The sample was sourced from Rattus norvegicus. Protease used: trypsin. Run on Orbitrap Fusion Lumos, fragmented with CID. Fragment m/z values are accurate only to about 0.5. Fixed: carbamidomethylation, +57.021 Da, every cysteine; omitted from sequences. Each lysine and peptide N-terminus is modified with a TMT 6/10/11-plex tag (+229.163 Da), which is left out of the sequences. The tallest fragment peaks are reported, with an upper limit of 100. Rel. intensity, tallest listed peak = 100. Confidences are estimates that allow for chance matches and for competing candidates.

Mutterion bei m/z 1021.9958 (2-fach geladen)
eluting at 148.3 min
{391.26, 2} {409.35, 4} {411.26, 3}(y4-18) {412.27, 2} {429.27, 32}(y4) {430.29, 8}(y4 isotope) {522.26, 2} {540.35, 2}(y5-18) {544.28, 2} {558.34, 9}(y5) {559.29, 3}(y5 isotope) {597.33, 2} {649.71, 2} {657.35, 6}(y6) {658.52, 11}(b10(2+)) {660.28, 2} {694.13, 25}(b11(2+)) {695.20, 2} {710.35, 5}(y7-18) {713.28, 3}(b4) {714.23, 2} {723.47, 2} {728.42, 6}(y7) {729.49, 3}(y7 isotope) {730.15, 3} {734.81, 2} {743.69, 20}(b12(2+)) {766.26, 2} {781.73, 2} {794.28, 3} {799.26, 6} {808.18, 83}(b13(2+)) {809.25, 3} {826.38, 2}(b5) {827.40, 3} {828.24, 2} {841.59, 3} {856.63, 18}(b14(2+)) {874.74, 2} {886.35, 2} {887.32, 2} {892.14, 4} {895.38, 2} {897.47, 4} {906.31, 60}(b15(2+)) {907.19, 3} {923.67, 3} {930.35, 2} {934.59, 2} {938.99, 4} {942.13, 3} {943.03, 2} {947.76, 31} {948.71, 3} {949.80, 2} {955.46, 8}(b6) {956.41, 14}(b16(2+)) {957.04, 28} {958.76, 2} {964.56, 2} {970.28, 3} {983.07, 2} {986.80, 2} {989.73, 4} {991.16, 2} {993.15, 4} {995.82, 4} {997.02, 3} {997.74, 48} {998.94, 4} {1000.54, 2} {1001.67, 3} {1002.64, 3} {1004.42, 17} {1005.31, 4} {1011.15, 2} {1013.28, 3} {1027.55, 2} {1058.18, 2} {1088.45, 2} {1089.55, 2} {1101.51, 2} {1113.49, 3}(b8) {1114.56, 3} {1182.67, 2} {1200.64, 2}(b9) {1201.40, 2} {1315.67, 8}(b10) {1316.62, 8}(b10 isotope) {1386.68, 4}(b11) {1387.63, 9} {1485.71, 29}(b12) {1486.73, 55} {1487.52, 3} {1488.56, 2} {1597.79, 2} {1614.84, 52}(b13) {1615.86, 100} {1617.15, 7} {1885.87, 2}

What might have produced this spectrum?
#1 HACDLEASSDAVEPVTL, 99%

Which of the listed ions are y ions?
y4, y5, y6 and y7.

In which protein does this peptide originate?
Lipopolysaccharide-responsive and beige-like anchor protein (Lrba, A0A0G2JYR4), residues 1041 to 1057.

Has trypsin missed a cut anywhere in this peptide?
Zero missed sites.